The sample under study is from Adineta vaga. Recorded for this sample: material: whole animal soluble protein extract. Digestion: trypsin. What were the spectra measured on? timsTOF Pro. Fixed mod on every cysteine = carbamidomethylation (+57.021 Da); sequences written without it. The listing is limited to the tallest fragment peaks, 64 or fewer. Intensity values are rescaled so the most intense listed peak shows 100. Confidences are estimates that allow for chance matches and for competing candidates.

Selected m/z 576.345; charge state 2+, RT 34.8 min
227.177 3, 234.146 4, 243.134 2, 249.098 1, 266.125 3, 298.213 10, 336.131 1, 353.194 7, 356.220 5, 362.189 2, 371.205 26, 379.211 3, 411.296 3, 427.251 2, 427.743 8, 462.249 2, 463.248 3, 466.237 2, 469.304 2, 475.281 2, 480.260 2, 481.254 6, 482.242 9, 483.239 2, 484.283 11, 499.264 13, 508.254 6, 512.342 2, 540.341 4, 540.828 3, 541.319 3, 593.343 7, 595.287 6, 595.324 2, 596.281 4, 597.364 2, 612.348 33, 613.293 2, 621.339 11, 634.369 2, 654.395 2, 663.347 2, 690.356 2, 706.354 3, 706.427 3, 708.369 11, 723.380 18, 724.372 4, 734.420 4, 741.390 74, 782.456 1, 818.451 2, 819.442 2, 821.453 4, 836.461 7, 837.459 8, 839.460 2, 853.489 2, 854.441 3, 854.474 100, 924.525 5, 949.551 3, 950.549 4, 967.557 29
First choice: ALILELQHSK
P(correct): 0.99
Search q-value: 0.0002
Observed mass: 1150.675 Da
Peak identities: 854.474: y7; 741.390: y6; 612.348: y5; 967.557: y8; 371.205: y3; 723.380: y6-H2O; 499.264: y4; 484.283: y8++; 298.213: b3; 482.242: y4-NH3; 837.459: y7-NH3; 427.743: y7++; 353.194: y3-H2O; 836.461: y7-H2O; 481.254: y4-H2O; 508.254: internal ELQH; 356.220: internal ILE; 724.372: y6-NH3; 234.146: y2; 540.341: b5; 949.551: y8-H2O; 411.296: b4; 379.211: internal LQH; 540.828: y9++; 266.125: internal QH; 362.189: y6-H2O++; 243.134: internal LE; 595.324: y5-NH3; 512.342: a5; 475.281: y8-H2O++; 469.304: internal LILE
Apparently also in the isolation window: ILAAQLHIGSK, charge 2, m/z 575.85; its peaks: 227.177: b2; 654.395: y6; 782.456: y7; 853.489: y8; 924.525: y9